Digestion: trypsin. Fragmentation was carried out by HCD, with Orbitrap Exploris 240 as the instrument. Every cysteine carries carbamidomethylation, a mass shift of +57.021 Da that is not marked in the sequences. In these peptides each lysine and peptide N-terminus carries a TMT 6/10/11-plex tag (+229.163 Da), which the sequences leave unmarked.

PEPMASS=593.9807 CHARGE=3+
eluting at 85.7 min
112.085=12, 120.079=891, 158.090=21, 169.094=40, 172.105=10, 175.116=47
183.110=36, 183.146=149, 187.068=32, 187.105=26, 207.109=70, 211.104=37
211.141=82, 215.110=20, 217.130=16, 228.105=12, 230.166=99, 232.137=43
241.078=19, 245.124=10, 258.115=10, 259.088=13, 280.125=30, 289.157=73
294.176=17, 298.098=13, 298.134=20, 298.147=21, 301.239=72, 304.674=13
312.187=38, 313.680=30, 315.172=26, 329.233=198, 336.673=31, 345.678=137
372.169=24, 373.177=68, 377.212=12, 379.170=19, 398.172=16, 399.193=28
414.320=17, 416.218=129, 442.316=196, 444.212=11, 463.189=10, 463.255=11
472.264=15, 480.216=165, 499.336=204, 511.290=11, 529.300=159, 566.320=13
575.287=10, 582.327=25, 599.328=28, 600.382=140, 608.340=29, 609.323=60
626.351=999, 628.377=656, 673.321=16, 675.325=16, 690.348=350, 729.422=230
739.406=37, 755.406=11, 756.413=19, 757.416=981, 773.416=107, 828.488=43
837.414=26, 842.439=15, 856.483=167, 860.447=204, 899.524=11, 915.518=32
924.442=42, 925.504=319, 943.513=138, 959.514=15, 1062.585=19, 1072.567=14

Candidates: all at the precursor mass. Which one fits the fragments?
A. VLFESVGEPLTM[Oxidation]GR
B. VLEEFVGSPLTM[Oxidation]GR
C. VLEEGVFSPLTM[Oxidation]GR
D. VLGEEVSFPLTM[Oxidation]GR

Choose D, VLGEEVSFPLTM[Oxidation]GR.

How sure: 99%
Interpreted peaks:
  626.351 y6-CH4SO+
  757.416 b5+
  120.079 F immonium
  628.377 b4+
  690.348 y6+
  925.504 b7-H2O+
  729.422 a5+
  499.336 b3+
  860.447 y8-CH4SO+
  329.233 b1+
  442.316 b2+
  856.483 b6+
  480.216 y4+
  529.300 y5-CH4SO+
  183.146 int. PL-CO
  600.382 a4+
  943.513 b7+
  345.678 y6++
  416.218 y4-CH4SO+
  773.416 y7-CH4SO+
  230.166 intact tag
  211.141 int. PL
  301.239 a1+
  175.116 y1+
  828.488 a6+
  232.137 y2+
  924.442 y8+
  169.094 int. VS-H2O
  312.187 int. PLT
  739.406 b5-H2O+
  915.518 a7+
  187.068 int. GE
  336.673 y6-H2O++
  313.680 y6-CH4SO++
  315.172 y3-CH4SO+
  187.105 int. VS
  837.414 y7+
  158.090 y1-NH3+
  215.110 y2-NH3+
  379.170 y3+
  241.078 int. EE-H2O
  414.320 a2+
  294.176 int. PLT-H2O
  217.130 int. FP-CO
  673.321 y6-NH3+
  959.514 y9-CH4SO+
  1072.567 b8-H2O+
  259.088 int. EE
  112.085 R-NH3 immonium
  575.287 y5-H2O+
  463.189 y4-NH3+
  245.124 int. FP